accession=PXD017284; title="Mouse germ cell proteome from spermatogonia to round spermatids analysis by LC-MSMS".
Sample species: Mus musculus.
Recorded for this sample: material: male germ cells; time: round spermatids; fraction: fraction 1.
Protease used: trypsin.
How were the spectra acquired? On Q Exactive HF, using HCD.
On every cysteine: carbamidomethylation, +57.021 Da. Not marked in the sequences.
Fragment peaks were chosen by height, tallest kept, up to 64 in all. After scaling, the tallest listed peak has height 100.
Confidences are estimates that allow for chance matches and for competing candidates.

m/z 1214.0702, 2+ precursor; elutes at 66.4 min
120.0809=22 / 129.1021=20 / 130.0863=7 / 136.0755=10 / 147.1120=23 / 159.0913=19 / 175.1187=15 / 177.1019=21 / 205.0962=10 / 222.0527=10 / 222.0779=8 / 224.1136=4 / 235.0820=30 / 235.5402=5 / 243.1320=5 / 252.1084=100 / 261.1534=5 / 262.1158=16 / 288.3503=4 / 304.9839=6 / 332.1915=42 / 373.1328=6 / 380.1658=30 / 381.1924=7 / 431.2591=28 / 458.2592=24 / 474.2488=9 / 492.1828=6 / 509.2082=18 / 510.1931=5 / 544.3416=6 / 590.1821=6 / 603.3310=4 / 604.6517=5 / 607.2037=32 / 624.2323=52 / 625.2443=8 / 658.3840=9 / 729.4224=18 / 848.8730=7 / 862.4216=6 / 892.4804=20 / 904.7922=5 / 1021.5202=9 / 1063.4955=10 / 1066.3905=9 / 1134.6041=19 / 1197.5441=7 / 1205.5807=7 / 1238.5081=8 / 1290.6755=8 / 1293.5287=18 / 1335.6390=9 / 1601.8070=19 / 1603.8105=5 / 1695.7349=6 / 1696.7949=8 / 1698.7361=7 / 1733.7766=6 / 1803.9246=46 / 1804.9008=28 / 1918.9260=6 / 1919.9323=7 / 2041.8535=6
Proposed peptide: NHQEDPSEEAGVLEYANLVGQK 0.99
Mods: none; Chemical formula: C103H159N29O39; Calculated mass: 2426.1350 Da; Mass error: -3.8 ppm; Matched intensity: 59%; Cleavages seen: 14 of 21; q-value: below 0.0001; Protein match: Arginyl-tRNA--protein transferase 1 (Ate1, Q9Z2A5); Residues: 485-506; Protein's organism: Mus musculus; Neutral mass: 2426.126 Da
Annotation: y1-H2O 129.10 | y1-NH3 130.09 | imm Y 136.08 | y1 147.11 | a2 224.11 | b2-NH3 235.08 | internal-LE 243.13 | b2 252.11 | y3 332.19 | internal-QED 373.13 | b3 380.17 | y4 431.26 | b4-NH3 492.18 | b4 509.21 | internal-HQED 510.19 | y5 544.34 | b5-NH3 607.20 | b5 624.23 | y6 658.38 | y7 729.42 | y8 892.48 | y9 1021.52 | b9 1066.39 | y10 1134.60 | b12 1293.53 | y15-H2O 1601.81 | y18 1918.93 | y18 M+1 1919.93